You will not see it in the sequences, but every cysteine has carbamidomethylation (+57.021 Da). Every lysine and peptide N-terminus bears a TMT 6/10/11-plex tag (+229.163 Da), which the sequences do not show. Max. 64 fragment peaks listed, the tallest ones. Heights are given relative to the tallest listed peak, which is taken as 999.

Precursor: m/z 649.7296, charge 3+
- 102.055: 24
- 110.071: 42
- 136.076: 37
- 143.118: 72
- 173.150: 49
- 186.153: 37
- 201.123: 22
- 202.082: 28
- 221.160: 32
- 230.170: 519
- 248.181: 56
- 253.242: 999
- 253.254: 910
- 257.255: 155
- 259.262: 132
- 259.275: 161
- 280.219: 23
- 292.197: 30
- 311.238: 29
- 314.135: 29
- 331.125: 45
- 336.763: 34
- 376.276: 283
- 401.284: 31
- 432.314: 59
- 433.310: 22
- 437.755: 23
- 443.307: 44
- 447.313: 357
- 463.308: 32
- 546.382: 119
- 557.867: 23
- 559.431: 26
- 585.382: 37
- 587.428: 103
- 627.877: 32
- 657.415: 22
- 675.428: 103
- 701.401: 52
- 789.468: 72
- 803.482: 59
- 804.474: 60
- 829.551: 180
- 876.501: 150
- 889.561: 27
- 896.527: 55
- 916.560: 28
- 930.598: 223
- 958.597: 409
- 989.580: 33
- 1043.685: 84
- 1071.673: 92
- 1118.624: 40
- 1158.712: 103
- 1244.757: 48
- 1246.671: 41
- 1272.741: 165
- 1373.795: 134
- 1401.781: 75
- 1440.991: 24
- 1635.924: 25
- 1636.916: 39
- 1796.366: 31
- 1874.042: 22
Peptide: KIEELSENIGK, probability 85% / KIEELSNEIGK, probability 15%
The order of two neighbouring residues is in doubt.
Mods: only the fixed ones | Chemical formula: C78[13C]12H154N17[15N]3O26 | Theoretical neutral mass: 1946.1657 Da | Precursor error: +0.7 ppm | Cleavages seen: 7 of 10 | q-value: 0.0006 | Taxon: Mytilus galloprovincialis | Residues the ladder does not order: I2-E3, E7-N8, I9-G10
Fragment matches under the best match:
- y1 +K, 376.276
- y3 +IG, 546.382
- y5 +EN, 789.468
- y6 +S, 876.501
- y7 +L, 989.580
- y8 +E, 1118.624
- b1 +K, 587.428
- b3 +IE, 829.551
- b4 +E, 958.597
- b5 +L, 1071.673
- b6 +S, 1158.712
- b8 +EN, 1401.781
- b8^2+, 701.401
- a1, 559.431
- a4, 930.598
- a5, 1043.685
- a8, 1373.795
- internal-SEN, 331.125
- immonium E, 102.055
- tag ion, 230.170

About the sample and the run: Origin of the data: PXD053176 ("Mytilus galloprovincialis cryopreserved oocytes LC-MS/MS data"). The sample was prepared from Mytilus galloprovincialis. Sample conditions: material: oocytes; multiplexed conditions: seawater control, DMSO 1.5 M, ethylene glycol 1.5 M, each cryoprotectant with flash freezing or monitored slow freezing; fraction: 4. The peptides result from digestion with trypsin. Acquisition was done on LTQ Orbitrap Elite.